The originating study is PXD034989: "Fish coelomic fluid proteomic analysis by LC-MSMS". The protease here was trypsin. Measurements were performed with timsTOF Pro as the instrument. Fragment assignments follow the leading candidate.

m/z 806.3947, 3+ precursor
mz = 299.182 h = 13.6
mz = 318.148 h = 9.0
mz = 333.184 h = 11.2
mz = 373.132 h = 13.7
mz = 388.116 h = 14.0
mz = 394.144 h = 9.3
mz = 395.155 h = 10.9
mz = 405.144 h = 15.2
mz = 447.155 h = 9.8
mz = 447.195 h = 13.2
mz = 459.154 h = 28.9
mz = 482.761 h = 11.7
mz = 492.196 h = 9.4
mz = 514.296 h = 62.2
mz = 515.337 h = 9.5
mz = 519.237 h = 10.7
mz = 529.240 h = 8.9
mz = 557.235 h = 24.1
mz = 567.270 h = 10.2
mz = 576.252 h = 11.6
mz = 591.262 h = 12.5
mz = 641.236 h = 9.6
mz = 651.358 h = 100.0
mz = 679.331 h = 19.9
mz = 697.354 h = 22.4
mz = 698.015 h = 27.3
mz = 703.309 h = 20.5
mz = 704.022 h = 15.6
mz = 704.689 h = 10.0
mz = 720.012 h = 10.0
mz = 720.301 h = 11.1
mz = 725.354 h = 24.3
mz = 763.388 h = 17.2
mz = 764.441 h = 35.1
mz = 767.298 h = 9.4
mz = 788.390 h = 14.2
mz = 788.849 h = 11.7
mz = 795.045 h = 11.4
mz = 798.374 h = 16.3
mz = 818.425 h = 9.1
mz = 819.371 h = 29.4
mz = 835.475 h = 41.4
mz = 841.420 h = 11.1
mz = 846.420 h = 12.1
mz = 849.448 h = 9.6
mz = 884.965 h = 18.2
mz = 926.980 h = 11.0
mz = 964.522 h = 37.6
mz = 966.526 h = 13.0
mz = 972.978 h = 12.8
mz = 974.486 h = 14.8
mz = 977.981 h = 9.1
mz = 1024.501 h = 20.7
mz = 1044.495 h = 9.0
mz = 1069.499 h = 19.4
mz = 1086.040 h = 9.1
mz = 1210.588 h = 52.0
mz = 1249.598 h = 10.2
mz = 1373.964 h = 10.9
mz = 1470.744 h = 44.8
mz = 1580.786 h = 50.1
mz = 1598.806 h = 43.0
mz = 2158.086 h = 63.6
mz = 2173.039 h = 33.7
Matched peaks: [(514.296, "y4"), (651.358, "y5"), (764.441, "y6"), (835.475, "y7"), (964.522, "y8"), (482.761, "y8^2"), (1210.588, "y10"), (679.331, "y11^2"), (1470.744, "y12"), (1598.806, "y13"), (849.448, "y14^2"), (884.965, "y15^2"), (2173.039, "y18"), (720.301, "b6"), (819.371, "b7"), (1580.786, "y13-H2O"), (318.148, "int M(+15.99)AV"), (394.144, "int FMD"), (405.144, "int QEM(+15.99)"), (447.155, "int MDEA")]
Candidates:
- MIQEM(+15.99)AVQLFMDEALHPELR	very likely, 85%
- M(+15.99)IQEMAVQLFMDEALHPELR	long shot, 15%
Too few site-determining ions to place the modification firmly.
Precursor neutral mass: 2416.162 Da | Order taken from the database: M1-I2, Q3-M5, M11-D12, P17-R20